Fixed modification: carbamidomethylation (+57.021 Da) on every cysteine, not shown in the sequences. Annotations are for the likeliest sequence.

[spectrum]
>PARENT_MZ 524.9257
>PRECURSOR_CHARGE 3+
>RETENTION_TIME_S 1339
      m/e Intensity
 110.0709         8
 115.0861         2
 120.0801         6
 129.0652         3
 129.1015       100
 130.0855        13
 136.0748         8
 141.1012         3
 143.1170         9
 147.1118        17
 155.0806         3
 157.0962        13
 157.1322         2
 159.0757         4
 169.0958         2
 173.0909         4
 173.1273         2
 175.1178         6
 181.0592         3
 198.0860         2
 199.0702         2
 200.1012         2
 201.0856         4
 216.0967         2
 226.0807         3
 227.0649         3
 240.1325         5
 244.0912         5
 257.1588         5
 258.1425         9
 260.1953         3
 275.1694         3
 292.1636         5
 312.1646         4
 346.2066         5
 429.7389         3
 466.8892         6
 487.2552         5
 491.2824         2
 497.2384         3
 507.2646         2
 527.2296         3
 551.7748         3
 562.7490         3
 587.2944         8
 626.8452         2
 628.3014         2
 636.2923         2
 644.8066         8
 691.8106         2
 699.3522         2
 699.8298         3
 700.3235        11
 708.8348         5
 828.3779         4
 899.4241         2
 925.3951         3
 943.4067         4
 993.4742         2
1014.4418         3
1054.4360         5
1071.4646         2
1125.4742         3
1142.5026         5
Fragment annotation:
y1 +K 147.1118
y2 +Q 275.1694
y3 +A 346.2066
y7 2+ 429.7389
y8 2+ +D 487.2552
y9 2+ +E 551.7748
y10 2+ +A 587.2944
y11 2+ +D 644.8066
y12 2+ +Q 708.8348
b2 +GV 157.0962
y1-NH3 130.0855
y2-NH3 258.1425
y11-NH3 2+ 636.2923
y12-H2O 2+ 699.8298
y12-NH3 2+ 700.3235
a2 129.1015
a3 257.1588
int. AE-CO 173.0909
int. AQ 200.1012
int. AE 201.0856
int. QD-CO 216.0967
int. QD 244.0912
Peptide: GVQDAEDRLNEAQK [99%]
Modifications: none
Elemental formula: C63H105N21O26
Monoisotopic mass: 1571.7540 Da
Precursor mass error: +0.8 ppm
Cleavages seen: 9 of 13
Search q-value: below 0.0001
Protein match: ATP synthase subunit b, chloroplastic (atpF, A0T0E9)
Position in protein: 60-73
Taxon: Phaeodactylum tricornutum
Neutral mass: 1571.755 Da
Residues whose order the peaks leave open: G1-V2, R8-E11

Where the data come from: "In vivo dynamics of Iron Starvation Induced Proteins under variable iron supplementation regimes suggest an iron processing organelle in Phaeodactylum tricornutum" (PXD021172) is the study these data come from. This sample is of Phaeodactylum tricornutum origin. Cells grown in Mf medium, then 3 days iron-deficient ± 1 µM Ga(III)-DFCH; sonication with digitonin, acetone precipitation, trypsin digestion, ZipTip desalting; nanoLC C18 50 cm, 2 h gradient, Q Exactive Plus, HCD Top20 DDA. The sample: material: cells. The digestion used trypsin. Instrument for these spectra: Q Exactive Plus.